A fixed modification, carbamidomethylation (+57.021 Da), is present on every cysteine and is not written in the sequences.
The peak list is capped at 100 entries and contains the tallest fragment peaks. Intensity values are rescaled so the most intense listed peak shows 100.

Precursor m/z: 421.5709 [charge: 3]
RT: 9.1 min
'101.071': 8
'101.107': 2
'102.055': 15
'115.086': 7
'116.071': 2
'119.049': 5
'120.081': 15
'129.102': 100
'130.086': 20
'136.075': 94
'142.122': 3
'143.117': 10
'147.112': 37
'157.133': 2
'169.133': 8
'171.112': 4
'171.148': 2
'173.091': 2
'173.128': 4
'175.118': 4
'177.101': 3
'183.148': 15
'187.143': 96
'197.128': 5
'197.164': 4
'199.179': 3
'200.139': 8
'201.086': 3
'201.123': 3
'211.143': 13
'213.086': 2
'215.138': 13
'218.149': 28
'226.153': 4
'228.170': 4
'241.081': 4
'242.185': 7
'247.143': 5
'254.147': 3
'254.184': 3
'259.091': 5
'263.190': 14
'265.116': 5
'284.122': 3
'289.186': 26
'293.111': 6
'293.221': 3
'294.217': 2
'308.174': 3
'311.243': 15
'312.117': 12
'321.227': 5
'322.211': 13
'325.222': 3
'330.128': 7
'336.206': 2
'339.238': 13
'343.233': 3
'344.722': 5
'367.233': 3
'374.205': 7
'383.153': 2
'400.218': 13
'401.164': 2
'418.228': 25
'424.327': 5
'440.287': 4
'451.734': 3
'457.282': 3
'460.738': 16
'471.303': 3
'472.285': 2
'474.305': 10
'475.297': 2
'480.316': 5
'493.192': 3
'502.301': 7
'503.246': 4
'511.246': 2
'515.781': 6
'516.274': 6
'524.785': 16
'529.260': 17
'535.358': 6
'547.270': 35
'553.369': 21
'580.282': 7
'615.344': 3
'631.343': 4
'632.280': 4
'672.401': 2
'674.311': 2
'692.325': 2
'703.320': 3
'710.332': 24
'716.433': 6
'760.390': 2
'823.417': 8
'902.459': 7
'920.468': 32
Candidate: TLKPLYEEAAK
Estimated confidence: secure
Calculated monoisotopic mass: 1261.6918 Da
Precursor mass error: -0.7 ppm
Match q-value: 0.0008
Taxon: Dictyostelium discoideum
Residues the ladder does not order: T1-L2
Labelled peaks: 129.102 -> y1-18 | 187.143 -> a2 | 136.075 -> immonium Y | 147.112 -> y1 | 547.270 -> y5 | 920.468 -> y8 | 218.149 -> y2 | 289.186 -> y3 | 418.228 -> y4 | 710.332 -> y6 | 553.369 -> b5 | 130.086 -> y1-17 | 529.260 -> y5-18 | 460.738 -> y8^2 | 524.785 -> y9^2 | 102.055 -> immonium E | 183.148 -> internal PL-28 | 215.138 -> b2 | 211.143 -> internal PL | 400.218 -> y4-18 | 339.238 -> internal LKP | 312.117 -> internal EEA-18 | 200.139 -> y2-18 | 823.417 -> y7 | 902.459 -> y8-18 | 330.128 -> internal EEA | 374.205 -> internal PLY | 242.185 -> internal LK | 502.301 -> internal KPLY | 515.781 -> y9-18^2 | 516.274 -> y9-17^2 | 716.433 -> b6 | 293.111 -> internal YE | 535.358 -> b5-18 | 265.116 -> internal YE-28 | 259.091 -> internal EE | 197.128 -> b2-18 | 226.153 -> internal KP | 241.081 -> internal EE-18 | 503.246 -> internal PLYE | 440.287 -> b4 | 325.222 -> b3-18 | 201.086 -> internal EA | 493.192 -> internal YEEA | 343.233 -> b3 | 201.123 -> y2-17 | 451.734 -> y8-18^2 | 401.164 -> internal EEAA | 173.091 -> internal EA-28 | 692.325 -> y6-18 | 101.107 -> immonium K

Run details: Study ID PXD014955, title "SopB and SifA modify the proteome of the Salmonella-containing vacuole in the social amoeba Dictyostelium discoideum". The study's record names Dictyostelium discoideum and Salmonella enterica subsp. enterica serovar Typhimurium str. 14028S. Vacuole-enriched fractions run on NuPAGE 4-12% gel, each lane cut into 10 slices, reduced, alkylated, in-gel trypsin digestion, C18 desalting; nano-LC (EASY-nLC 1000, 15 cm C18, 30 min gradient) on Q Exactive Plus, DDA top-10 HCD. The sample: fraction: gel slice 5. The peptides result from digestion with trypsin. Spectra were acquired by HCD fragmentation.